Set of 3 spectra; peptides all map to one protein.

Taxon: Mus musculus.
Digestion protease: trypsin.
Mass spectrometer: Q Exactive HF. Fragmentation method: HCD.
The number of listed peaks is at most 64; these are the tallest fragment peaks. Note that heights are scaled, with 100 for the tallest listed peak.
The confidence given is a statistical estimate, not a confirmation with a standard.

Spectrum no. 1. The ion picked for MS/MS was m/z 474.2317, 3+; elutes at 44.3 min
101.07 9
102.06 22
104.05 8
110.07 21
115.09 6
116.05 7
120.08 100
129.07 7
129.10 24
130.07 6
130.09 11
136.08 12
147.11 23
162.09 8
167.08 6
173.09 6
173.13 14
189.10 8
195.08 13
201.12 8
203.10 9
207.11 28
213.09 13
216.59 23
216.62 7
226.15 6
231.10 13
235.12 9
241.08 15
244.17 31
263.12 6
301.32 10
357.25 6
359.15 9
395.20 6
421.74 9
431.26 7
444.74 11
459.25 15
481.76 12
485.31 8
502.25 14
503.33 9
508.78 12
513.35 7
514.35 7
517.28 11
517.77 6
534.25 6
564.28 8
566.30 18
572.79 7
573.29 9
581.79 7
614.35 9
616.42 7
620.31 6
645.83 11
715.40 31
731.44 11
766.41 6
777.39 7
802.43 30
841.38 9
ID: EEEACQDLLRSK - 0.99
Fragment assignments: 147.11 is y1 | 503.33 is y4 | 616.42 is y5 | 731.44 is y6 | 481.76 is y8^2 | 517.28 is y9^2 | 581.79 is y10^2 | 129.10 is y1-H2O | 130.09 is y1-NH3 | 421.74 is y7-NH3^2 | 572.79 is y10-H2O^2 | 573.29 is y10-NH3^2 | 241.08 is b2-H2O | 102.06 is a1 | 231.10 is a2 | 101.07 is imm(Q)

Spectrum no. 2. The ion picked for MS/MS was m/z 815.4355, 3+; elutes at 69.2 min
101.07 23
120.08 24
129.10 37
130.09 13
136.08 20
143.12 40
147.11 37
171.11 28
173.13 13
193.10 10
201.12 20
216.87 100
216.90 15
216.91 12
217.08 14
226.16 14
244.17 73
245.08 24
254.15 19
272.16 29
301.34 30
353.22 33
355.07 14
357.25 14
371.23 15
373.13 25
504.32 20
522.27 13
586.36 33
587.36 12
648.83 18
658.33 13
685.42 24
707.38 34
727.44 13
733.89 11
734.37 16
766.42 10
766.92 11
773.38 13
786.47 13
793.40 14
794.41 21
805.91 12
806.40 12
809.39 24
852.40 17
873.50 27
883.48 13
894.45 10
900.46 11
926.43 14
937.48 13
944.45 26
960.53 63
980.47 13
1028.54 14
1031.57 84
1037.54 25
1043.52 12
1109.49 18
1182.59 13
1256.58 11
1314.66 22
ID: GLTVVTRSPDSSNVASSTVGTALPK - 0.99
Fragment assignments: 147.11 is y1 | 244.17 is y2 | 357.25 is y3 | 586.36 is y6 | 685.42 is y7 | 786.47 is y8 | 873.50 is y9 | 960.53 is y10 | 1031.57 is y11 | 937.48 is y19^2 | 1037.54 is y21^2 | 171.11 is b2 | 272.16 is b3 | 371.23 is b4 | 727.44 is b7 | 1314.66 is b13 | 707.38 is b14^2 | 129.10 is y1-H2O | 130.09 is y1-NH3 | 226.16 is y2-H2O | 1028.54 is y21-H2O^2 | 254.15 is b3-H2O | 353.22 is b4-H2O | 648.83 is b13-H2O^2 | 733.89 is b15-H2O^2 | 734.37 is b15-NH3^2 | 143.12 is a2 | 173.13 is internal-TV-CO | 201.12 is internal-TV
Likely interfering peptide: DEQFEQCVQNFNK [z=2] - 245.08 is b2 | 373.13 is b3 | 522.27 is y4 | 852.40 is y7 | 980.47 is y8

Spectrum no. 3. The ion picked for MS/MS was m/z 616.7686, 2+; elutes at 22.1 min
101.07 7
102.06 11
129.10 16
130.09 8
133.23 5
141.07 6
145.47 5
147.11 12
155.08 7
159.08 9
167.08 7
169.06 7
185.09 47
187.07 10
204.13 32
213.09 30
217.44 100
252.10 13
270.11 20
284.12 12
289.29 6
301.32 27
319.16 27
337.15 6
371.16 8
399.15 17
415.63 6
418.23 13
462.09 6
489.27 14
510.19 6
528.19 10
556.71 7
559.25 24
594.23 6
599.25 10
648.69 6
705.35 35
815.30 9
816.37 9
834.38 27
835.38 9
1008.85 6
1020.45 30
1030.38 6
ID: DPGEESEAVDGK - 0.99
Fragment assignments: 147.11 is y1 | 204.13 is y2 | 319.16 is y3 | 418.23 is y4 | 489.27 is y5 | 705.35 is y7 | 834.38 is y8 | 1020.45 is y10 | 559.25 is y11^2 | 213.09 is b2 | 270.11 is b3 | 399.15 is b4 | 528.19 is b5 | 129.10 is y1-H2O | 130.09 is y1-NH3 | 816.37 is y8-H2O | 252.10 is b3-H2O | 510.19 is b5-H2O | 185.09 is a2 | 371.16 is a4 | 155.08 is internal-PG | 159.08 is internal-GE-CO | 169.06 is internal-GE-H2O | 187.07 is internal-GE | 284.12 is internal-PGE | 102.06 is imm(E)

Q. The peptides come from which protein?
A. HECT domain E3 ubiquitin protein ligase 4 (Hectd4, E9Q2E4).